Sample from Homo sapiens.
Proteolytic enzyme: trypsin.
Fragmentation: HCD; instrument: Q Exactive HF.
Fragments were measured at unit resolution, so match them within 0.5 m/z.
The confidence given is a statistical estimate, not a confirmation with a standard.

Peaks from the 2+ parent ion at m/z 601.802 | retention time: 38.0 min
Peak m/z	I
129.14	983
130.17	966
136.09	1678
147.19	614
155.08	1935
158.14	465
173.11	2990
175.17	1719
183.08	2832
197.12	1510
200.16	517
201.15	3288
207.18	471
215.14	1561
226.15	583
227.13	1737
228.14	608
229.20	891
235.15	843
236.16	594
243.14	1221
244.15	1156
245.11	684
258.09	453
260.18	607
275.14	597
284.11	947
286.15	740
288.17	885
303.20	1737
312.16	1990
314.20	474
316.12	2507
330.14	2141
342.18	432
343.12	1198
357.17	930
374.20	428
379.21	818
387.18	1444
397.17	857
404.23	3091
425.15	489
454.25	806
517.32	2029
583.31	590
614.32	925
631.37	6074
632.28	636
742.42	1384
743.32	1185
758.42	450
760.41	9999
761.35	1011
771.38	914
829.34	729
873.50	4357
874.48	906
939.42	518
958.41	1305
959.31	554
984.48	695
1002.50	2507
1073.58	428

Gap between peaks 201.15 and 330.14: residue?
They sit 128.99 apart, and that matches glutamate (E) (residue mass 129.04).

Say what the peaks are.
y7 760.41, y6 631.37, y8 873.50, b2 201.15, y4 404.23, a2 173.11, b2-18 183.08, y6^2 316.12, y9 1002.50, b3 330.14, y5 517.32, b3-18 312.16, y3 303.20, y1 175.17, y4-17 387.18, y7-18 742.42, y7 iso1 761.35, y6-17 614.32, a7 771.38, y8 iso1 874.48, y2-17 229.20, y3-17 286.15, y9-18 984.48, y6 iso1 632.28, b9-18 939.42, b4-18 425.15, y1-17 158.14, y10 1073.58

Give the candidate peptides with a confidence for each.
EAEIENLTGAR
ID confidence: very high
Runners-up: none

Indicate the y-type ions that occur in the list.
y1, y3, y4, y5, y6, y7, y8, y9 and y10.

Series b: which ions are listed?
b2 and b3.

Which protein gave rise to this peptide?
Deubiquitinase OTUD6B (OTUD6B, Q8N6M0), residues 121 to 131.

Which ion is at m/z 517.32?
m/z 517.32 is due to y5, that is, the last 5 residues (LTGAR), charge 1+.